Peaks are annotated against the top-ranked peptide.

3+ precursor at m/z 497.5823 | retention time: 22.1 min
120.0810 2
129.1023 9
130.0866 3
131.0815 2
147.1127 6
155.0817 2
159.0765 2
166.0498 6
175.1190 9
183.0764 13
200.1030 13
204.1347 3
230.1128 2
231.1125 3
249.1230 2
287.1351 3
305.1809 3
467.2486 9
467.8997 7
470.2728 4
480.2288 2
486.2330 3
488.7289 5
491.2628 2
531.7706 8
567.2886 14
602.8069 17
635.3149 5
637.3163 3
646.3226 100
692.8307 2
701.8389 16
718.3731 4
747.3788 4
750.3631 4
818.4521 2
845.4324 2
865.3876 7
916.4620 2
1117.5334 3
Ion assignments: 175.1190 y1 +R, 635.3149 y5, 467.2486 y8++ +AAR, 531.7706 y9++ +E, 567.2886 y10++ +A, 602.8069 y11++ +A, 646.3226 y12++ +S, 200.1030 b2 +AQ, 287.1351 b3 +S, 845.4324 y7-NH3, 916.4620 y8-NH3, 637.3163 y12-H2O++, 701.8389 y13-NH3++, 183.0764 b2-NH3, 131.0815 internal-SA-CO, 159.0765 internal-SA, 230.1128 internal-SAA
Candidate: AQSAAEAARPYAER [secure]
Formula: C62H99N21O22
Monoisotopic mass: 1489.7274 Da
Share of listed intensity explained: 72%
Bonds covered: 7 of 13
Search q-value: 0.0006
From protein: ATP synthase gamma chain (atpG, A0ABX6EKH6)
Protein positions: 35-48
Order taken from the database: A1-Q2, A7-R9, P10-E13

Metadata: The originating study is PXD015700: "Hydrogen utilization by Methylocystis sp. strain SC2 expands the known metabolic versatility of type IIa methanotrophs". Sample organism: Methylocystis hydrogenophila. Recorded for this sample: strain: SC2; material: cells. Peptides were produced with trypsin as the protease. Tandem mass spectra were obtained on Q Exactive.